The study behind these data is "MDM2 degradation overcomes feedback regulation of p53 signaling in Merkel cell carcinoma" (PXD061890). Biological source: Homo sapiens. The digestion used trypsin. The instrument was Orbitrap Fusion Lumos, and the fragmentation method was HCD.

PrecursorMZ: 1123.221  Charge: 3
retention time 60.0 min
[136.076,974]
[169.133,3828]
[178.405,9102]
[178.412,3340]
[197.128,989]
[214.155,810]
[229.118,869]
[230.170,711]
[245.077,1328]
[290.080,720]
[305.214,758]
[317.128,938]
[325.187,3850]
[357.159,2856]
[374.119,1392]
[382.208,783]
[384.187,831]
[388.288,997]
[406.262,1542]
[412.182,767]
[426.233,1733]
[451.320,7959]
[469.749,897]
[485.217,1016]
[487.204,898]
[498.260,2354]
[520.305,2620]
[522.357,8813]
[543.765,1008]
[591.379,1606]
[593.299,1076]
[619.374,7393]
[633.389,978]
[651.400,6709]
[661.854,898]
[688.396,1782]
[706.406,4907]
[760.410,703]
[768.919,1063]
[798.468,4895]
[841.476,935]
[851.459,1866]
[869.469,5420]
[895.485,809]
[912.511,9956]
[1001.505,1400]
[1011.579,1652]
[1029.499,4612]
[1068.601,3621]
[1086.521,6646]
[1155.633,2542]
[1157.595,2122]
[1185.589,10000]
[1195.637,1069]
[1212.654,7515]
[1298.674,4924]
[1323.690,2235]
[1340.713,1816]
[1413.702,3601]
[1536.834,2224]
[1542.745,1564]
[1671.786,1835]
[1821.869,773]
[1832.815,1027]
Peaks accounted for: 136.076 [imm. Y] | 169.133 [PV-CO internal] | 197.128 [PV internal] | 229.118 [LD internal] | 245.077 [DE internal] | 290.080 [EC[+57.0215] internal] | 305.214 [tag ion] | 317.128 [C[+57.0215]GV internal] | 325.187 [PVQ internal] | 357.159 [C[+57.0215]PV internal] | 374.119 [DEE internal] | 382.208 [PVQG internal] | 406.262 [b1] | 451.320 [y1] | 485.217 [C[+57.0215]PVQ internal] | 487.204 [LDEE internal] | 520.305 [b2] | 522.357 [y2] | 591.379 [a3] | 619.374 [b3] | 633.389 [y3-H2O] | 651.400 [y3] | 661.854 [y10-H2O²⁺] | 688.396 [b4-H2O] | 706.406 [b4] | 760.410 [y12-NH3²⁺] | 768.919 [y12²⁺] | 798.468 [y4] | 841.476 [a5] | 851.459 [b5-H2O] | 869.469 [b5] | 895.485 [y5-NH3] | 912.511 [y5] | 1001.505 [a6] | 1011.579 [y6] | 1029.499 [b6] | 1068.601 [y7] | 1086.521 [b7] | 1155.633 [y8] | 1157.595 [a8] | 1185.589 [b8] | 1195.637 [y9-NH3] | 1212.654 [y9] | 1298.674 [b9] | 1323.690 [y10-NH3] | 1340.713 [y10] | 1413.702 [b10] | 1536.834 [y12] | 1542.745 [b11] | 1671.786 [b12]
Peptide call: [+304.2071]-TNVSYC[+57.0215]GVLDEEC[+57.0215]PVQGSGVNFEAK[+304.2071] - near certain, 99%
Modified residues: a TMTpro tag on the N-terminus, carbamidomethylation on C6, carbamidomethylation on C13 and a TMTpro tag on K25
Elemental formula: C132[13C]14H229N33[15N]4O49S2
Calculated mass: 3366.6357 Da
Explained intensity: 86%
Bond coverage: 23 of 24
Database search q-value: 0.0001